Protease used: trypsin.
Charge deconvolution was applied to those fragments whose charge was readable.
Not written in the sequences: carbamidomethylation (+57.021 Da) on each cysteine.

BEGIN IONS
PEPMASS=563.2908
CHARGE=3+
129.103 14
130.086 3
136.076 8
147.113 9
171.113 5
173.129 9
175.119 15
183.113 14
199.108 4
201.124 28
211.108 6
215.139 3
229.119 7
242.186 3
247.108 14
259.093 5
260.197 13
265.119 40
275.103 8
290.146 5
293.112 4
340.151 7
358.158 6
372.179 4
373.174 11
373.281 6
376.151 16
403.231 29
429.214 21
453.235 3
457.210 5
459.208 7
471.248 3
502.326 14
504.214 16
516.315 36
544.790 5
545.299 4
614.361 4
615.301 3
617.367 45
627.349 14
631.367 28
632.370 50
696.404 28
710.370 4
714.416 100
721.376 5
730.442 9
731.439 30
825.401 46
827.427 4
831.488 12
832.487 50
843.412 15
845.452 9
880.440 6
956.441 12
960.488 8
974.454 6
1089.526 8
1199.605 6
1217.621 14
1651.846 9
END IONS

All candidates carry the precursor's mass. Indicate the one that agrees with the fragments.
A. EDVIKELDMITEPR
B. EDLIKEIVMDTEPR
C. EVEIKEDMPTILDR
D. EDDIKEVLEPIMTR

Answer: C
The counts of b and y ions that match are 1 for A, 6 for B, 15 for C and 1 for D.

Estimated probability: 99%
Identified fragments: int. PT-CO = 171.113; y1 = 175.119; int. PT = 199.108; a2 = 201.124; b2-H2O = 211.108; int. TI = 215.139; b2 = 229.119; int. IK = 242.186; y2 = 290.146; b3-H2O = 340.151; b3 = 358.158; int. KED = 373.174; y3 = 403.231; b4-H2O = 453.235; b4 = 471.248; int. KEDM = 504.214; y4 = 516.315; y5 = 617.367; y6-H2O = 696.404; b6-H2O = 710.370; y6 = 714.416; y12-H2O 2+ = 721.376; b7-H2O = 825.401; b7 = 843.412; y7 = 845.452; b8-H2O = 956.441; y8 = 960.488; b8 = 974.454; y9 = 1089.526; y10-H2O = 1199.605; y10 = 1217.621